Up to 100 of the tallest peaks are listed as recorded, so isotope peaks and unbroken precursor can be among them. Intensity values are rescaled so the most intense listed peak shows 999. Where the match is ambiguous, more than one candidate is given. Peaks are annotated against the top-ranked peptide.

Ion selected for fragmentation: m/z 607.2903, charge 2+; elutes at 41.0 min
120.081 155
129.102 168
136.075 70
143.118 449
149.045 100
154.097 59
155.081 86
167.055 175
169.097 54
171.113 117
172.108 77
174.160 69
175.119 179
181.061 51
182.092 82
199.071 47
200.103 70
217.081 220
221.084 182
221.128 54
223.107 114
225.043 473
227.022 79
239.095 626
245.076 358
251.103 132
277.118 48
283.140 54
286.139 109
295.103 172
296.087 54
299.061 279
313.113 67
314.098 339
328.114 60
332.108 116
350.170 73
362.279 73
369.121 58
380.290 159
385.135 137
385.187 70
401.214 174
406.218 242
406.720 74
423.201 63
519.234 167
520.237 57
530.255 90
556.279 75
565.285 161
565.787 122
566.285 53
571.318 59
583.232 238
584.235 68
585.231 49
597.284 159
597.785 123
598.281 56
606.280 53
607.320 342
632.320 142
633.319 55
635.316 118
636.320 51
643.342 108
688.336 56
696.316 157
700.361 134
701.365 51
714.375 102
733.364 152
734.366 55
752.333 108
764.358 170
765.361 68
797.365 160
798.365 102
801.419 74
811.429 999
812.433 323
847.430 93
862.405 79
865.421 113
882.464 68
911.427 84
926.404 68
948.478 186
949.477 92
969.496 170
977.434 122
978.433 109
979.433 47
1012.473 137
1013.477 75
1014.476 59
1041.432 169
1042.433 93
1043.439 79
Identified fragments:
ion	m/z
y7+	811.429
b2+	245.076
b3-H2O+	314.098
y7+ isotope	812.433
y7++	406.218
a2+	217.081
y1+	175.119
y3+	401.214
y9+	969.496
b4-H2O+	385.135
b3+	332.108
y5+	643.342
y6+	714.375
y4+	530.255
y7++ isotope	406.720
y8+	882.464
Proposed sequence: DESAPALEPER - 99%
Elemental formula: C50H80N14O21
Precursor error: +3.1 ppm
Matched intensity: 27%
Bond coverage: 8 of 10
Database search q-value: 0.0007
Observed mass: 1212.566 Da
Stretches of unproven order: D1-E2, P9-E10
Apparently also in the isolation window: QATFEEM(ox)IAR, 2+, precursor 606.29. Ions: b2+ 200.103, y5+ 635.316, y6+ 764.358, y7+ 911.427, y8+ 1012.473

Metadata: Protein cleavage by trypsin. The data come from Q Exactive HF.